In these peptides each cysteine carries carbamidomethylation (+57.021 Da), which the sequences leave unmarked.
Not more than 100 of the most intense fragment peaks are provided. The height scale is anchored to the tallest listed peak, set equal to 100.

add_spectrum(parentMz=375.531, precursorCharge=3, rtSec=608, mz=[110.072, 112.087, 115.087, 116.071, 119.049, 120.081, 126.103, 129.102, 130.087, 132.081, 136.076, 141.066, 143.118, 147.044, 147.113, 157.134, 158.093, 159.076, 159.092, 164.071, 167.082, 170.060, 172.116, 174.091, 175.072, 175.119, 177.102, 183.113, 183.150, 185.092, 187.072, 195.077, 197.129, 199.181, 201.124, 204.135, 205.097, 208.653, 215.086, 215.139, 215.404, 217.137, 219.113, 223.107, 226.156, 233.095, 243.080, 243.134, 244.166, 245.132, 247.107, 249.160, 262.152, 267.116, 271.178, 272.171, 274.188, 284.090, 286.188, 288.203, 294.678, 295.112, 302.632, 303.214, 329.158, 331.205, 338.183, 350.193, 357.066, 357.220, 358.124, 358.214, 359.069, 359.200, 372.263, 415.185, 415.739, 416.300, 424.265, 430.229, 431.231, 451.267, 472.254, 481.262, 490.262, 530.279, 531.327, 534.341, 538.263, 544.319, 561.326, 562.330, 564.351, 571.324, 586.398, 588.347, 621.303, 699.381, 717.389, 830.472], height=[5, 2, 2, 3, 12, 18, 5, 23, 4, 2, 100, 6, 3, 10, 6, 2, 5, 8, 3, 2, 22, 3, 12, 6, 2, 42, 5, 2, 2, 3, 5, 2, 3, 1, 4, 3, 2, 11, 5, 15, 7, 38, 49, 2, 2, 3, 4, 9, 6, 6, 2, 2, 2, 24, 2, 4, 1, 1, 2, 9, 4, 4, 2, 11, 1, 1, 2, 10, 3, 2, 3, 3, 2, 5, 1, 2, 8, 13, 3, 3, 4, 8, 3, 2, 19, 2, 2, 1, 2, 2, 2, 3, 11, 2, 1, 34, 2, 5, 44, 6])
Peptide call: YMIEGDLKR - 99%
From protein: 30S ribosomal protein S13, chloroplastic (LOC100833335, I1GP27); Residues: 107-115; Taxon: Brachypodium distachyon; Order not fixed by the main ion series: none
Peak annotations:
immonium R-17: 112.09
immonium Y: 136.08
y1-17: 158.09
internal EG-28: 159.08
y1: 175.12
internal EG: 187.07
y3^2: 208.65
internal IE-28: 215.14
internal MI-28: 217.14
internal IE: 243.13
internal MI: 245.13
a2: 267.12
y2-17: 286.19
y5^2: 294.68
b2: 295.11
y2: 303.21
y6-18^2: 350.19
y6^2: 359.20
internal IEGD: 415.19
y7^2: 415.74
y3: 416.30
y8-18^2: 472.25
y8^2: 481.26
y4: 531.33
y5-17: 571.32
y5: 588.35
y6-18: 699.38
y6: 717.39
y7: 830.47

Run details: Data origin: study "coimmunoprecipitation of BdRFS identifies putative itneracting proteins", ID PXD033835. Species sampled: Brachypodium distachyon. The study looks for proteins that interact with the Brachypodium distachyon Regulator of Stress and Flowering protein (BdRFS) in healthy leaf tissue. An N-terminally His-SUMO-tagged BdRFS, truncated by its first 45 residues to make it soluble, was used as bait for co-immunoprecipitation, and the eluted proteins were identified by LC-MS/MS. Co-IP eluates run briefly on 12.5% SDS-PAGE, excised as single band, reduced, alkylated, in-gel trypsin digested; nanoLC on C18 PepMap 25 cm, 30 min gradient; Q Exactive HF-X top-15 DDA with HCD. Recorded for this sample: material: leaf; health: healthy; extract: co-immunoprecipitation eluate, in-gel trypsin digest. Protein cleavage by trypsin. Fragmentation was carried out by HCD.